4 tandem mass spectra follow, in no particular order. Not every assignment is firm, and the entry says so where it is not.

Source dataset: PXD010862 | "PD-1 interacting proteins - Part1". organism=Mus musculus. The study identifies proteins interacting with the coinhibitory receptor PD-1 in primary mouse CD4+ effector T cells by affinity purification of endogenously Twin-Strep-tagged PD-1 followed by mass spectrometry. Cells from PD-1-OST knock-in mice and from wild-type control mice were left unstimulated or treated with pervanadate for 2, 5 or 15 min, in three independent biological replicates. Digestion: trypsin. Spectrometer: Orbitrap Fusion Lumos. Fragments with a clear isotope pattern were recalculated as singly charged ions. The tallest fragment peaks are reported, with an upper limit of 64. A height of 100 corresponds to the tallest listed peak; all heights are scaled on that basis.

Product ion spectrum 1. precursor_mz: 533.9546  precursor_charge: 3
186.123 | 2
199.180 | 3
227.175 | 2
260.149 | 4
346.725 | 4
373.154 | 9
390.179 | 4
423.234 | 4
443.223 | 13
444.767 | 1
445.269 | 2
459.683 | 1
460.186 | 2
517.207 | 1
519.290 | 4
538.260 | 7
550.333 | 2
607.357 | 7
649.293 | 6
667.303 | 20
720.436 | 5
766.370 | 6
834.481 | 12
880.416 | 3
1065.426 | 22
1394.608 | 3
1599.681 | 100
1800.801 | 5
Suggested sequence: VSHLLGINVT[Formyl]DFTR (90%)
Mods: formylation on T10 | Elemental formula: C71H114N20O22 | Precursor mass error: +0.2 ppm | Protein match: Myosin-9 (Myh9, Q8VDD5) | Taxon: Mus musculus
What each peak is:
186.123 | 2 n/a
199.180 | 3 n/a
227.175 | 2 n/a
260.149 | 4 n/a
346.725 | 4 n/a
373.154 | 9 n/a
390.179 | 4 n/a
423.234 | 4 y3+
443.223 | 13 n/a
444.767 | 1 n/a
445.269 | 2 n/a
459.683 | 1 n/a
460.186 | 2 n/a
517.207 | 1 n/a
519.290 | 4 n/a
538.260 | 7 y4+
550.333 | 2 b5+
607.357 | 7 b6+
649.293 | 6 y5-H2O+
667.303 | 20 y5+
720.436 | 5 b7+
766.370 | 6 y6+
834.481 | 12 b8+
880.416 | 3 y7+
1065.426 | 22 n/a
1394.608 | 3 n/a
1599.681 | 100 n/a
1800.801 | 5 n/a

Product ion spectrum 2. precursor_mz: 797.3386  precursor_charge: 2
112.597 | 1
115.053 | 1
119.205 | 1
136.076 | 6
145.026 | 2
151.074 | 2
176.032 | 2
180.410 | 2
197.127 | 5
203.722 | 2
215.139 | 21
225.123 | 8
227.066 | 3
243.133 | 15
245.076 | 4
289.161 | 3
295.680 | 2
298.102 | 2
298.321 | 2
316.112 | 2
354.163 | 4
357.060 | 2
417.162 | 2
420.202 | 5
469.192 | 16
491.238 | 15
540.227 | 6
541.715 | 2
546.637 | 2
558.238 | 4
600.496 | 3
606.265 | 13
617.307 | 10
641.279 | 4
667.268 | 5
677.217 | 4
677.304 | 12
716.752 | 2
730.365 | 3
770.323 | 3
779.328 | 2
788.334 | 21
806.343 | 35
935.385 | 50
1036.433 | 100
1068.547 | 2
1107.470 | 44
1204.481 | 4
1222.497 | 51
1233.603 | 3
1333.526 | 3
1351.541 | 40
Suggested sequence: ELEDATET[Formyl]ADAMNR (90%)
Mods: formylation on T8 | Elemental formula: C62H100N18O29S | Precursor mass error: +0.1 ppm | Protein match: Myosin-9 (Myh9, Q8VDD5) | Taxon: Mus musculus
What each peak is:
112.597 | 1 n/a
115.053 | 1 n/a
119.205 | 1 n/a
136.076 | 6 n/a
145.026 | 2 n/a
151.074 | 2 n/a
176.032 | 2 n/a
180.410 | 2 n/a
197.127 | 5 n/a
203.722 | 2 n/a
215.139 | 21 a2+
225.123 | 8 b2-H2O+
227.066 | 3 internal ED-H2O
243.133 | 15 b2+
245.076 | 4 internal ED
289.161 | 3 y2+
295.680 | 2 n/a
298.102 | 2 internal EDA-H2O
298.321 | 2 n/a
316.112 | 2 internal EDA
354.163 | 4 b3-H2O+
357.060 | 2 n/a
417.162 | 2 internal EDAT
420.202 | 5 y3+
469.192 | 16 b4-H2O+
491.238 | 15 y4+
540.227 | 6 b5-H2O+
541.715 | 2 n/a
546.637 | 2 n/a
558.238 | 4 b5+
600.496 | 3 n/a
606.265 | 13 y5+
617.307 | 10 n/a
641.279 | 4 b6-H2O+
667.268 | 5 y12-H2O++
677.217 | 4 n/a
677.304 | 12 y6+
716.752 | 2 n/a
730.365 | 3 n/a
770.323 | 3 b7-H2O+
779.328 | 2 n/a
788.334 | 21 b7+
806.343 | 35 y7+
935.385 | 50 y8+
1036.433 | 100 y9+
1068.547 | 2 n/a
1107.470 | 44 y10+
1204.481 | 4 y11-H2O+
1222.497 | 51 y11+
1233.603 | 3 n/a
1333.526 | 3 y12-H2O+
1351.541 | 40 y12+

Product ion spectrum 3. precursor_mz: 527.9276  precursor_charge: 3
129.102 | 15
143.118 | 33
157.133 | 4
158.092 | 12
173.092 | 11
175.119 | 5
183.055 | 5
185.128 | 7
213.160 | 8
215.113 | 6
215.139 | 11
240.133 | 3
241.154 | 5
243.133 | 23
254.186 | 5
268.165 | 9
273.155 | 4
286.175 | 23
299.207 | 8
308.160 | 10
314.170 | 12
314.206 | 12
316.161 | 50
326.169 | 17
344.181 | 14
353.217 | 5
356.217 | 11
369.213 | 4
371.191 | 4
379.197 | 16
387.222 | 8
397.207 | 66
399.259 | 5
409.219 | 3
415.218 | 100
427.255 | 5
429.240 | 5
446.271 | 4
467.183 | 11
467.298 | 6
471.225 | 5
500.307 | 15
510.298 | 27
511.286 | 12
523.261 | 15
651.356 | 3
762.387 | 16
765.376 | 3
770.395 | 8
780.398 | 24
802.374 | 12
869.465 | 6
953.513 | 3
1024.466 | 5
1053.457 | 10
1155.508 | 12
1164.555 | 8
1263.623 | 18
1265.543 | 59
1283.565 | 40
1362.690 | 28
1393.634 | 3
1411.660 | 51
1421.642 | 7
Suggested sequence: LK[Carbamidomethyl]QMEDEKNSFR (50%) or [Carbamidomethyl]-LKQMEDEKNSFR (35%)
The fragments leave the site open.
Protein match: Myosin-9 (Myh9, Q8VDD5) | Taxon: Mus musculus
What each peak is (top candidate):
129.102 | 15 n/a
143.118 | 33 n/a
157.133 | 4 n/a
158.092 | 12 y1-NH3+
173.092 | 11 n/a
175.119 | 5 y1+
183.055 | 5 n/a
185.128 | 7 n/a
213.160 | 8 n/a
215.113 | 6 n/a
215.139 | 11 n/a
240.133 | 3 n/a
241.154 | 5 n/a
243.133 | 23 n/a
254.186 | 5 n/a
268.165 | 9 n/a
273.155 | 4 n/a
286.175 | 23 n/a
299.207 | 8 b2+
308.160 | 10 n/a
314.170 | 12 n/a
314.206 | 12 n/a
316.161 | 50 n/a
326.169 | 17 n/a
344.181 | 14 b5++
353.217 | 5 n/a
356.217 | 11 n/a
369.213 | 4 n/a
371.191 | 4 n/a
379.197 | 16 n/a
387.222 | 8 n/a
397.207 | 66 n/a
399.259 | 5 n/a
409.219 | 3 y3+
415.218 | 100 n/a
427.255 | 5 n/a
429.240 | 5 n/a
446.271 | 4 n/a
467.183 | 11 n/a
467.298 | 6 n/a
471.225 | 5 n/a
500.307 | 15 n/a
510.298 | 27 n/a
511.286 | 12 n/a
523.261 | 15 y4+
651.356 | 3 y5+
762.387 | 16 y6-H2O+
765.376 | 3 n/a
770.395 | 8 n/a
780.398 | 24 y6+
802.374 | 12 b6+
869.465 | 6 n/a
953.513 | 3 n/a
1024.466 | 5 y8+
1053.457 | 10 n/a
1155.508 | 12 y9+
1164.555 | 8 n/a
1263.623 | 18 n/a
1265.543 | 59 n/a
1283.565 | 40 y10+
1362.690 | 28 n/a
1393.634 | 3 n/a
1411.660 | 51 n/a
1421.642 | 7 n/a

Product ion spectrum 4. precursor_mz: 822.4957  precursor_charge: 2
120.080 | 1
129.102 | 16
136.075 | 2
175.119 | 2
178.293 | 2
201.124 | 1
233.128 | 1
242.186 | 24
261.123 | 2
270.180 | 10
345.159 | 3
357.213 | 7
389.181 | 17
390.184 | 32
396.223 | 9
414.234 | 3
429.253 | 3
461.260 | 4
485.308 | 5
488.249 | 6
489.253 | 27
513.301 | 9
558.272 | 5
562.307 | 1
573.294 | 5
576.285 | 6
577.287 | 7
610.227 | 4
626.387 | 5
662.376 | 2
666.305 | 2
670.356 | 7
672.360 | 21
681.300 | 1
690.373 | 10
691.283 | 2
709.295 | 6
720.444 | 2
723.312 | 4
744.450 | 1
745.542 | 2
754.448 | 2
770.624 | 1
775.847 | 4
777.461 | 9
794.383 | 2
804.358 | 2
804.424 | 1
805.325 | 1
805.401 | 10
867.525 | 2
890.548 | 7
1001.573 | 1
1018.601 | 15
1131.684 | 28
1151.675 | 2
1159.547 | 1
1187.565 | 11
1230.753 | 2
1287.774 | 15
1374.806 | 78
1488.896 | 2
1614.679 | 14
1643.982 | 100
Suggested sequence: [Carbamidomethyl]-VISGVLQLGNIAFKK (85%)
Mods: carbamidomethylation on the N-terminus | Elemental formula: C76H130N20O20 | Precursor mass error: -0.1 ppm | Protein match: Myosin-9 (Myh9, Q8VDD5) | Taxon: Mus musculus
What each peak is:
120.080 | 1 immonium F
129.102 | 16 a1+
136.075 | 2 n/a
175.119 | 2 n/a
178.293 | 2 n/a
201.124 | 1 internal IS
233.128 | 1 n/a
242.186 | 24 a2+
261.123 | 2 n/a
270.180 | 10 b2+
345.159 | 3 n/a
357.213 | 7 b3+
389.181 | 17 n/a
390.184 | 32 n/a
396.223 | 9 b4-H2O+
414.234 | 3 b4+
429.253 | 3 n/a
461.260 | 4 n/a
485.308 | 5 a5+
488.249 | 6 n/a
489.253 | 27 n/a
513.301 | 9 b5+
558.272 | 5 n/a
562.307 | 1 n/a
573.294 | 5 n/a
576.285 | 6 n/a
577.287 | 7 n/a
610.227 | 4 n/a
626.387 | 5 b6+
662.376 | 2 n/a
666.305 | 2 n/a
670.356 | 7 n/a
672.360 | 21 n/a
681.300 | 1 n/a
690.373 | 10 n/a
691.283 | 2 n/a
709.295 | 6 n/a
720.444 | 2 y6+
723.312 | 4 n/a
744.450 | 1 y14++
745.542 | 2 n/a
754.448 | 2 b7+
770.624 | 1 n/a
775.847 | 4 n/a
777.461 | 9 y7+
794.383 | 2 n/a
804.358 | 2 n/a
804.424 | 1 n/a
805.325 | 1 n/a
805.401 | 10 n/a
867.525 | 2 b8+
890.548 | 7 y8+
1001.573 | 1 y9-NH3+
1018.601 | 15 y9+
1131.684 | 28 y10+
1151.675 | 2 b11+
1159.547 | 1 n/a
1187.565 | 11 n/a
1230.753 | 2 y11+
1287.774 | 15 y12+
1374.806 | 78 y13+
1488.896 | 2 n/a
1614.679 | 14 n/a
1643.982 | 100 p+